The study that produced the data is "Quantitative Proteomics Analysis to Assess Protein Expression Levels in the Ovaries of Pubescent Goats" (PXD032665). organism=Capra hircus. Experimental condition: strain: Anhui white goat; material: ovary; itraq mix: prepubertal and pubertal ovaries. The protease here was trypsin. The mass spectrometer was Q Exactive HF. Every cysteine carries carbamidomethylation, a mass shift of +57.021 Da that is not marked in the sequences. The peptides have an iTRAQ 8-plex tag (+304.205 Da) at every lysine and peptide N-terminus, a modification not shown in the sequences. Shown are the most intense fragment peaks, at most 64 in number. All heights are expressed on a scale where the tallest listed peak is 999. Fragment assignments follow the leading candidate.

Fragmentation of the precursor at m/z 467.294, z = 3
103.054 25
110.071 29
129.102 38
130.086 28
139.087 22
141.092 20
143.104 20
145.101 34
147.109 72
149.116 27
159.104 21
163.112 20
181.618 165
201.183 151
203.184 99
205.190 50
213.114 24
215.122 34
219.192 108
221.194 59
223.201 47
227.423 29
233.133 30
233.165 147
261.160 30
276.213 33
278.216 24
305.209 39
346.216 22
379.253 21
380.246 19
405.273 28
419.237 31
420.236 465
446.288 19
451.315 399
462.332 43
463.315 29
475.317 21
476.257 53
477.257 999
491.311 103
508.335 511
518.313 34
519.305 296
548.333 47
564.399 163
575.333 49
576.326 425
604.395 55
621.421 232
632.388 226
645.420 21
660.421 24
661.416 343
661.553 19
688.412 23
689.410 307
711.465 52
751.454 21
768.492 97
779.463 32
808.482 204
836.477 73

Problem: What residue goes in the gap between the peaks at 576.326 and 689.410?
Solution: The observed gap, 113.084, agrees with the residue mass of leucine or isoleucine (L/I), 113.084.

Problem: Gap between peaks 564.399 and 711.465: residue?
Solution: The step is 147.066; phenylalanine (F) has residue mass 147.068 and matches it.

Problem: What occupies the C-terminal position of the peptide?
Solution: Lysine, K.

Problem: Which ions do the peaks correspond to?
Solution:
451.315	y1 +K
564.399	y2 +L
711.465	y3 +F
420.236	b1 +D
477.257	b2 +G
576.326	b3 +V
689.410	b4 +I
836.477	b5 +F
548.333	a3
661.416	a4
808.482	a5
233.165	internal-IF-CO
261.160	internal-IF
305.209	tag ion

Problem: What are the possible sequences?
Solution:
#1 DGVIFLK	95%

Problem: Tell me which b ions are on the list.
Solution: b1, b2, b3, b4 and b5.

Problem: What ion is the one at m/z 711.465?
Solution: m/z 711.465: y3, the last 3 residues (FLK), charge 1+.

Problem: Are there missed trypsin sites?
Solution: Missed cleavages: none.

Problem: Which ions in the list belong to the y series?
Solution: y1, y2 and y3.